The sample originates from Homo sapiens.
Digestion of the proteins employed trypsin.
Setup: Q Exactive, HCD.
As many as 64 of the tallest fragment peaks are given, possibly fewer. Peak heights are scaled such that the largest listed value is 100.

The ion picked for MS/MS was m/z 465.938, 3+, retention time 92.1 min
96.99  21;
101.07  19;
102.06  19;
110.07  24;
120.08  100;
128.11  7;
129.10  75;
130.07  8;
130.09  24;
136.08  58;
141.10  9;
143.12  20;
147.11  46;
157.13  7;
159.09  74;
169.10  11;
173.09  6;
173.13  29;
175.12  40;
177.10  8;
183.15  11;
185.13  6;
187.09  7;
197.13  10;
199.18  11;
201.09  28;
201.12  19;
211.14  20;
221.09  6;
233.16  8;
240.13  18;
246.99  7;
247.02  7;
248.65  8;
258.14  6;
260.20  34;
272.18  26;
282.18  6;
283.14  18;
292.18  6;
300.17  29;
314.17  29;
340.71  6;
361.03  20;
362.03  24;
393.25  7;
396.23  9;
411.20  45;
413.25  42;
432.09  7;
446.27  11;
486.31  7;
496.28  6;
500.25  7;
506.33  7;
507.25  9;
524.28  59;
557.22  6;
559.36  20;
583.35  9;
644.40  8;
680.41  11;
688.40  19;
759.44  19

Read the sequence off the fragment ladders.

A precursor at m/z 465.938 with charge 3+ means a neutral mass of 1394.792 Da.

Series: y; read from: C-terminus; start: water plus a proton (19.018):
y1 147.11: +128.09 = K
y2 260.20: +113.09 = L/I
y3 446.27: +186.07 = W
y4 559.36: +113.09 = L/I
y5 688.40: +129.04 = E
y6 759.44: +71.04 = A
Difference between MH+ and the last y ion: 636.36 = an unassigned stretch

b series, N-terminal end first, starting from the mass of a proton (1.007):
b2 211.14: +210.13 = a gap consistent with L/I + P
b3 282.18: +71.04 = A
b4 396.23: +114.05 = N
b5 524.28: +128.05 = Q

Given the precursor mass, the b ion at 524.28 and the y ion at 759.44 break bonds that are 113.09 apart: L/I

Combined: [210.13 Da]ANQLAELWLK. These steps give only the mass of each gap. Leu and Ile weigh the same, so both are written L.

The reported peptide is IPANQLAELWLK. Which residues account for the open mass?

- IP: calculated 210.137, observed 210.13
Its calculated mass is 1394.792 Da, and the precursor gives 1394.792.

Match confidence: 99%
Peaks accounted for: 101.07 is imm Q | 102.06 is imm E | 129.10 is y1-H2O | 130.09 is y1-NH3 | 147.11 is y1 | 159.09 is imm W | 183.15 is a2 | 211.14 is b2 | 260.20 is y2 | 282.18 is b3 | 283.14 is int PAN | 314.17 is int LAE | 396.23 is b4 | 411.20 is int PANQ | 446.27 is y3 | 500.25 is int AELW | 507.25 is b5-NH3 | 524.28 is b5 | 559.36 is y4 | 688.40 is y5 | 759.44 is y6